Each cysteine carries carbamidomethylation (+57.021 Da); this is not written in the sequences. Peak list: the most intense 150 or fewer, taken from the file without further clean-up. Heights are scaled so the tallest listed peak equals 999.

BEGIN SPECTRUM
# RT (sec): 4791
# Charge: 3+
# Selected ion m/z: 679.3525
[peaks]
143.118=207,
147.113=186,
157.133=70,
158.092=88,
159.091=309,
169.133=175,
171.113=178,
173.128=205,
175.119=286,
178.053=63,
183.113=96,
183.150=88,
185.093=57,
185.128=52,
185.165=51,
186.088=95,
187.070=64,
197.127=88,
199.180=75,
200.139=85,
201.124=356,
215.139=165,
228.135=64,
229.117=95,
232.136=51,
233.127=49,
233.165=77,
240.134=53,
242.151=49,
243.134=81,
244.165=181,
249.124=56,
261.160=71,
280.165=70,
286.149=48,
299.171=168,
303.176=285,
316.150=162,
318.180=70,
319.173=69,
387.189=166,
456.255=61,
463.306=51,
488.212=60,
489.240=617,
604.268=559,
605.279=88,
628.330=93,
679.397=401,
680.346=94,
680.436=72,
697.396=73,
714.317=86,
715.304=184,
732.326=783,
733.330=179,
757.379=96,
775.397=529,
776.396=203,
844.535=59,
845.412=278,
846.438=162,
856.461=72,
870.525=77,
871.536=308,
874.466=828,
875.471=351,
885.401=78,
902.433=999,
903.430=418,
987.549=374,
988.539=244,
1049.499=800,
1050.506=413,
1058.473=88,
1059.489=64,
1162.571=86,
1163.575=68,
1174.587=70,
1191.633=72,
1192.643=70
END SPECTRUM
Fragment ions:
ion	m/z
y1 +R	175.12
y2 +Q	303.18
y4 +GE	489.24
y5 +D	604.27
y6 +Q	732.33
y7 +I	845.41
y8 +G	902.43
y9 +F	1049.50
b1 +[Acetyl]-K	171.11
b6	628.33
b7 +F	775.40
b8 +V	874.47
b9 +I	987.55
b11 +FG	1191.63
y1-NH3	158.09
y2-NH3	286.15
y6-H2O	714.32
y6-NH3	715.30
y8-NH3	885.40
b7-H2O	757.38
b8-H2O	856.46
a1	143.12
EG internal	187.07
VE-CO internal	201.12
VE internal	229.12
IF-CO internal	233.17
IQ internal	242.15
IF internal	261.16
GIQ internal	299.17
AFV internal	318.18
VEGT internal	387.19
y6 isotope	733.33
b7 isotope	776.40
b8 isotope	875.47
y8 isotope	903.43
y9 isotope	1050.51
b11 isotope	1192.64
Top hit: [Acetyl]-KVEGTAFVIFGIQDGEQR (fairly confident)
Calculated monoisotopic mass: 2035.0375 Da
Protein match: Complement C3 (C3, P01024)
Protein positions: 264-281
Precursor neutral mass: 2035.036 Da
Stretches of unproven order: V2-A6, G15-E16

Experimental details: Sample: Homo sapiens. Sample details: material: depleted plasma; treatment: adalimumab; clinical group: axial spondyloarthritis, non-responder. Proteins were subjected to digestion with trypsin. The spectra were recorded on Q Exactive HF.